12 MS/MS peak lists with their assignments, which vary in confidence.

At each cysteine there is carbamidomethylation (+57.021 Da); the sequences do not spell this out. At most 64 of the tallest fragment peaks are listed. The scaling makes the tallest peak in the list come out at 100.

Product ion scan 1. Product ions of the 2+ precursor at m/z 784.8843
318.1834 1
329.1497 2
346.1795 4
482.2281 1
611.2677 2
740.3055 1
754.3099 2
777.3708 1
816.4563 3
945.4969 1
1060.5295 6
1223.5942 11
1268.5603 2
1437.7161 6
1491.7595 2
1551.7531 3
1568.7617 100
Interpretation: MK[+86.0368]YDESDNVLIR
Estimated confidence: 40%
Also possible: anything else, 60%
Peak assignments: 1568.7617: precursor, 1223.5942: y10, 1060.5295: y9, 1437.7161: y11, 346.1795: b2, 816.4563: y7, 329.1497: b2-NH3, 318.1834: a2, 945.4969: y8

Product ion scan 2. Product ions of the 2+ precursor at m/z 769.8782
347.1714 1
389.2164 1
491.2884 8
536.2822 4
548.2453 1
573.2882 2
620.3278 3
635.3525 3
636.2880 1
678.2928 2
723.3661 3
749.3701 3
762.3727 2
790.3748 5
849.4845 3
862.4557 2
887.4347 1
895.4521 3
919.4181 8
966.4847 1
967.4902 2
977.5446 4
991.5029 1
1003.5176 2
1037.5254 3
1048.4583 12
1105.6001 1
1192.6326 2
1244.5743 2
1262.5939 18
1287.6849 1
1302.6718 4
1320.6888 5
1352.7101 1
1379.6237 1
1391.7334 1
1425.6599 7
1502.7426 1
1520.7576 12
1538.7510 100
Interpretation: LYK[+86.0368]EELEQTYH
Estimated confidence: 90%
Also possible: none
Peak assignments: 1538.7510: precursor, 1262.5939: y9, 1048.4583: y8, 919.4181: y7, 491.2884: b3, 1425.6599: y10, 790.3748: y6, 620.3278: b4, 749.3701: b5, 862.4557: b6, 1244.5743: y9-H2O, 991.5029: b7, 548.2453: y4, 636.2880: int YK[+86.0368]EE

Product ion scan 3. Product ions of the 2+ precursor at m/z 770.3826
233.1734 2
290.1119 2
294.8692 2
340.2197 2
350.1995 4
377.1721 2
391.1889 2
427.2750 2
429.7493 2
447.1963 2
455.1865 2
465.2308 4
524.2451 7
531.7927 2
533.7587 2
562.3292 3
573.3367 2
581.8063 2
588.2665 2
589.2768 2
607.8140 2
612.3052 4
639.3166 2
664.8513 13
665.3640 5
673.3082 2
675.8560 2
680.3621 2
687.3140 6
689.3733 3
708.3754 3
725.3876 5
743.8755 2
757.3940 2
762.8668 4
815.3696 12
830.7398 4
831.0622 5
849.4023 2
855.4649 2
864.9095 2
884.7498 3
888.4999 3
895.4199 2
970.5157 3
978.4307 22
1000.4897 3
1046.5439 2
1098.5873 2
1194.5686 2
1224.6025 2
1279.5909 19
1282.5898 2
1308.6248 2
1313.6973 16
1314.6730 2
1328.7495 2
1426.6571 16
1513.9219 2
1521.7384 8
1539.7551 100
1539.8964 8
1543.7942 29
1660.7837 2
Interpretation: LFSK[+86.0368]YQYFDSR
Estimated confidence: 90%
Also possible: none
Peak assignments: 1539.7551: precursor, 978.4307: y7, 1279.5909: y9, 1426.6571: y10, 815.3696: y6, 524.2451: y4, 687.3140: y5, 725.3876: b5, 465.2308: int SK[+86.0368]Y, 612.3052: int FSK[+86.0368]Y, 562.3292: b4, 588.2665: y8-NH3²⁺, 377.1721: y3

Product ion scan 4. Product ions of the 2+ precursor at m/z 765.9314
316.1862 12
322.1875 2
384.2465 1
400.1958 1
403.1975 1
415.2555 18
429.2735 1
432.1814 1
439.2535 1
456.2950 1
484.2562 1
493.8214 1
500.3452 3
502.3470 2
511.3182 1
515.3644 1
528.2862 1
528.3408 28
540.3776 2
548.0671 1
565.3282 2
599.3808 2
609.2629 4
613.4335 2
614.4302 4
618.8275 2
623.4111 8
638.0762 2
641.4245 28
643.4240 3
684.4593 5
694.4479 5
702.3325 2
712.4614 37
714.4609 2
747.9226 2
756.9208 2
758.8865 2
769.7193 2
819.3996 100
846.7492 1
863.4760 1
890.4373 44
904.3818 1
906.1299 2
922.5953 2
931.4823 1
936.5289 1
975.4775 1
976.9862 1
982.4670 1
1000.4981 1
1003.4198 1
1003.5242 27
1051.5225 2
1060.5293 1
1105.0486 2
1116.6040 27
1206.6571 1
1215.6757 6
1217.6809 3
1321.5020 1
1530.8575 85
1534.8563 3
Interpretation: TK[+86.0368]VLLAPLGDDFR
Estimated confidence: 90%
Also possible: none
Peak assignments: 819.3996: y7, 1530.8575: precursor, 890.4373: y8, 712.4614: b6, 641.4245: b5, 528.3408: b4, 1116.6040: y10, 1003.5242: y9, 415.2555: b3, 316.1862: b2, 623.4111: b5-H2O, 1215.6757: y11, 694.4479: b6-H2O, 609.2629: y5, 500.3452: a4, 540.3776: int K[+86.0368]VLL, 756.9208: precursor-H2O²⁺, 922.5953: b8, 322.1875: y2, 511.3182: b4-NH3

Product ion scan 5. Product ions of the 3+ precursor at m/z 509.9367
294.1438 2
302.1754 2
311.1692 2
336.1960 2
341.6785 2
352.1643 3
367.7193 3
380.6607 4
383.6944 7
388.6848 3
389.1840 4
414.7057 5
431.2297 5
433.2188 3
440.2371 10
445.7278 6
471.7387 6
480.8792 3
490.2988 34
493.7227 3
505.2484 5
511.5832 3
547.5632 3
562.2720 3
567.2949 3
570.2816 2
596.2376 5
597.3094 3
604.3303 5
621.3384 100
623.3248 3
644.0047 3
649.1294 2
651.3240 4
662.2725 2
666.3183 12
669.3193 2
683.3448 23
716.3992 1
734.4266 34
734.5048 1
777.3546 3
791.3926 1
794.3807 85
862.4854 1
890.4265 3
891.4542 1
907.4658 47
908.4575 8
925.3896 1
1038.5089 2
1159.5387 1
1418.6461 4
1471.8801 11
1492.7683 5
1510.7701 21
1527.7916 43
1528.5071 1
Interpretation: VVHSQDQIMTK[+86.0368]R
Estimated confidence: 40%
Also possible: anything else, 60%
Peak assignments: 621.3384: y4, 794.3807: b7, 907.4658: b8, 1527.7916: precursor, 490.2988: y3, 734.4266: y5, 666.3183: b6, 445.7278: b8-NH3²⁺, 389.1840: b7-NH3²⁺, 890.4265: b8-NH3, 777.3546: b7-NH3, 388.6848: b7-H2O²⁺, 367.7193: y5²⁺, 311.1692: y4²⁺, 570.2816: b10²⁺, 1038.5089: b9, 862.4854: y6

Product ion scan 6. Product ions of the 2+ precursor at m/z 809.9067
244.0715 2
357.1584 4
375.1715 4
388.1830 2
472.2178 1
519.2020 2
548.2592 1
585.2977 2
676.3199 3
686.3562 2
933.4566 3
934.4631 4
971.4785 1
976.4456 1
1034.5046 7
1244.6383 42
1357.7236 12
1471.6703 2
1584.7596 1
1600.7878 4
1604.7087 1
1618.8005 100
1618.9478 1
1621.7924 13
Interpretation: CTLPLTGK[+72.0211]QCVNR
Estimated confidence: 75%
Also possible: anything else, 25%
Peak assignments: 1618.8005: precursor, 1244.6383: y10, 1357.7236: y11, 1034.5046: y8, 375.1715: b3, 357.1584: b3-H2O, 676.3199: y5, 933.4566: y7, 244.0715: b2-H2O, 686.3562: b6, 585.2977: b5, 472.2178: b4, 548.2592: y4

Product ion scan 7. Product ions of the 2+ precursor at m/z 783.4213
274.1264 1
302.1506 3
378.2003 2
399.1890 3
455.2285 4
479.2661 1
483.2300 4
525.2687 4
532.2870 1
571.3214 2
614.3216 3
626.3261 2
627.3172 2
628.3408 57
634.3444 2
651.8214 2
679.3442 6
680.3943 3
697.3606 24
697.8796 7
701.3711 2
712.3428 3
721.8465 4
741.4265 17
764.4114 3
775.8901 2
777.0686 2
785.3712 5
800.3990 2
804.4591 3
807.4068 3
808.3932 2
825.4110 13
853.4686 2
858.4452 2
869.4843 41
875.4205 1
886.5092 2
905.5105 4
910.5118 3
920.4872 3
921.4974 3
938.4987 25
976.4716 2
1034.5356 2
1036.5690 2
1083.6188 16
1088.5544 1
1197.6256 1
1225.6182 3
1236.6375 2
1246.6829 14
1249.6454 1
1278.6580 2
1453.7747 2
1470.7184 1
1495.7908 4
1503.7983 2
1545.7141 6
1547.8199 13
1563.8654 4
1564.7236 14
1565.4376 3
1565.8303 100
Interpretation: ATFYK[+86.0368]QLPQDLR
Estimated confidence: 90%
Also possible: none
Peak assignments: 1565.8303: precursor, 628.3408: y5, 869.4843: y7, 938.4987: b7, 697.3606: b5, 741.4265: y6, 1083.6188: y8, 1246.6829: y9, 825.4110: b6, 679.3442: b5-H2O, 483.2300: b4, 525.2687: int FYK[+86.0368], 455.2285: a4, 302.1506: b3-H2O, 921.4974: b7-H2O iso1, 920.4872: b7-H2O, 807.4068: b6-H2O, 808.3932: b6-NH3, 378.2003: int YK[+86.0368], 1278.6580: b10

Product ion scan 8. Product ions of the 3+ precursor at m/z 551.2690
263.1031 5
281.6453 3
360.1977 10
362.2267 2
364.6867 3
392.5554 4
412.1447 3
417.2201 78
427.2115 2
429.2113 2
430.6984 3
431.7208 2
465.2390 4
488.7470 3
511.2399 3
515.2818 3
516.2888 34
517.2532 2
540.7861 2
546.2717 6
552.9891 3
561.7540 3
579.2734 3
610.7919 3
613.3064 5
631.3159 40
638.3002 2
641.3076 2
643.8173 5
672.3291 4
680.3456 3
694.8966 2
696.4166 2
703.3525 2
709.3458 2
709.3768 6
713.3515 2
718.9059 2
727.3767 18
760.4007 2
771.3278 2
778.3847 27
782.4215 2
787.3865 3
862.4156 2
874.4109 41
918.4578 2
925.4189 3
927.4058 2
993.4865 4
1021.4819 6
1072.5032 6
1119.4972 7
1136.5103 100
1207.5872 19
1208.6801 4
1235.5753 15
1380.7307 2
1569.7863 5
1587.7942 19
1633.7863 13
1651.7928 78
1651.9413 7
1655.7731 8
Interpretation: DLHFK[+86.0368]M[+15.9949]FDVGGQR
Estimated confidence: 90%
Also possible: none
Peak assignments: 1136.5103: b8, 1651.7928: precursor, 417.2201: y4, 874.4109: b6, 631.3159: y6, 516.2888: y5, 778.3847: y7, 1207.5872: a9, 727.3767: b5, 1235.5753: b9, 360.1977: y3, 1021.4819: b7, 1072.5032: b8-CH4SO, 643.8173: y10²⁺, 613.3064: y6-H2O, 263.1031: int FD, 993.4865: a7, 925.4189: y8, 511.2399: b7²⁺

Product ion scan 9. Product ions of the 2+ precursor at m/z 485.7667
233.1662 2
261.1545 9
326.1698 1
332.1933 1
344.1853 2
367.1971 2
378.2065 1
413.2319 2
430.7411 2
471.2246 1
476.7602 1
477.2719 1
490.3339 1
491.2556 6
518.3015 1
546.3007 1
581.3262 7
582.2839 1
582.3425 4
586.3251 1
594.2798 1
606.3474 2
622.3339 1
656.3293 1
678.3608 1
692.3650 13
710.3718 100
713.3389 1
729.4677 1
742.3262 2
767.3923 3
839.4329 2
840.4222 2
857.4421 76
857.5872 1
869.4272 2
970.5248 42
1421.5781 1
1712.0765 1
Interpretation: LFEK[+86.0368]YGK
Estimated confidence: 90%
Also possible: none
Peak assignments: 710.3718: y5, 857.4421: y6, 970.5248: precursor, 692.3650: y5-H2O, 581.3262: y4, 767.3923: b5, 367.1971: y3, 839.4329: y6-H2O, 233.1662: a2, 840.4222: y6-NH3, 476.7602: precursor-H2O²⁺, 586.3251: b4-H2O

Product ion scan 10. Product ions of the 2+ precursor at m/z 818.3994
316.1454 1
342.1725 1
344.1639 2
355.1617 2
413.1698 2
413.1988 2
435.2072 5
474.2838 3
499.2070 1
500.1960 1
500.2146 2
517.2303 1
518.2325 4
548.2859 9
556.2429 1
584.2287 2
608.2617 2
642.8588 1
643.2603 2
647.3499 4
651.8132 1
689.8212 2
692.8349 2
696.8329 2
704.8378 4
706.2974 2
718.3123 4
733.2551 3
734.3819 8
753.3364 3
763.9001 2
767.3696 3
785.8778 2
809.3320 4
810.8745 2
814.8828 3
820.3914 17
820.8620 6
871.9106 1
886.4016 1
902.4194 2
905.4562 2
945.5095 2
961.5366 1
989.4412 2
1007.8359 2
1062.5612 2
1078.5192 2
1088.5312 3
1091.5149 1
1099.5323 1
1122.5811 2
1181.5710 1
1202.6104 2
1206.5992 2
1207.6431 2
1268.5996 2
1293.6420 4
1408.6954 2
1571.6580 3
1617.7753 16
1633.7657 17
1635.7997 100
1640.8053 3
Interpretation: NLDSSGNK[+86.0368]SVLMER
Estimated confidence: 85%
Also possible: anything else, 15%
Peak assignments: 1635.7997: precursor, 548.2859: y4, 734.3819: y6, 435.2072: y3, 704.8378: y12²⁺, 647.3499: y5, 1293.6420: y11, 1088.5312: b10, 1206.5992: y10, 1062.5612: y8, 989.4412: b9, 413.1698: b4-NH3, 1408.6954: y12, 902.4194: b8, 517.2303: b5, 556.2429: b6-H2O, 499.2070: b5-H2O, 500.1960: b5-NH3

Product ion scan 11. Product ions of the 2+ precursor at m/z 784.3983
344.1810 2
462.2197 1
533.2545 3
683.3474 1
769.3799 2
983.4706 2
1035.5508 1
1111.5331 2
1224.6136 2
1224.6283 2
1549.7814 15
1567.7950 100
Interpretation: EK[+86.0368]LQDVHVAEGEK
Estimated confidence: 40%
Also possible: anything else, 60%
Peak assignments: 1567.7950: precursor, 533.2545: y5, 1224.6283: y11, 983.4706: y9, 769.3799: y7, 1111.5331: y10, 344.1810: b2, 462.2197: y4, 1035.5508: b8

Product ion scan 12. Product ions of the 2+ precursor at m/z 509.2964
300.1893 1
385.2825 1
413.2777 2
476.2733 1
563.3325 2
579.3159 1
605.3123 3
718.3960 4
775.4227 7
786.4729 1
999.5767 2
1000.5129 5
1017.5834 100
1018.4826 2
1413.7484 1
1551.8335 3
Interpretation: VSILESLEK
Estimated confidence: 80%
Also possible: anything else, 20%
Peak assignments: 1017.5834: precursor, 718.3960: y6, 605.3123: y5, 413.2777: b4, 385.2825: a4, 300.1893: b3, 476.2733: y4

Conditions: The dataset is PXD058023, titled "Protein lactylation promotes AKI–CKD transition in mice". The sample derives from Mus musculus. Digestion enzyme: trypsin. Spectra were acquired on timsTOF Pro. Multiply charged fragments may be listed at their singly charged m/z, since the data were charge-deconvoluted.